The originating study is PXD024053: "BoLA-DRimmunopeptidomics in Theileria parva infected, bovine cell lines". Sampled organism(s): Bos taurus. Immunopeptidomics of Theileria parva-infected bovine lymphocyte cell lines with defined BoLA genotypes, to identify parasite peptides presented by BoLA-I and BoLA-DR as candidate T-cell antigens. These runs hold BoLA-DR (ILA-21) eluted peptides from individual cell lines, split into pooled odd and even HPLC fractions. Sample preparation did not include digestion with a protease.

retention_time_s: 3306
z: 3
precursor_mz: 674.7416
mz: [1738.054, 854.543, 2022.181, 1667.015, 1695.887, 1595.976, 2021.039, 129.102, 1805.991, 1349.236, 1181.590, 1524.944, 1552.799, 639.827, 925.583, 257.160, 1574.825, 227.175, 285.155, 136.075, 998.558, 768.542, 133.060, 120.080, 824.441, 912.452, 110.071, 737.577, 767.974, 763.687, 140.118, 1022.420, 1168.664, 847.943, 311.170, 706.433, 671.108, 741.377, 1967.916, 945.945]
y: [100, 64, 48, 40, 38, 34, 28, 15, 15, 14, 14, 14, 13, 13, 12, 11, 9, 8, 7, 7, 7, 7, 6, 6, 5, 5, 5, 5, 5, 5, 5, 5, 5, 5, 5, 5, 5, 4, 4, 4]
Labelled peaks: a4 = 257.160; b4 = 285.155; y13++ = 706.433; y7 = 854.543; y8 = 925.583; b12 = 998.558; b14 = 1168.664; y14 = 1524.944; y15 = 1595.976; y16 = 1667.015; y17 = 1738.054
Putative peptide: AGGVAAAISKTAVAPIERVKL
Confidence: 90%
Chemical formula: C90H160N26O26; Error: +1.6 ppm; Bonds covered: 8 of 20; Neutral mass: 2021.203 Da; Residues the ladder does not order: A1-V4, S9-A12, P15-L21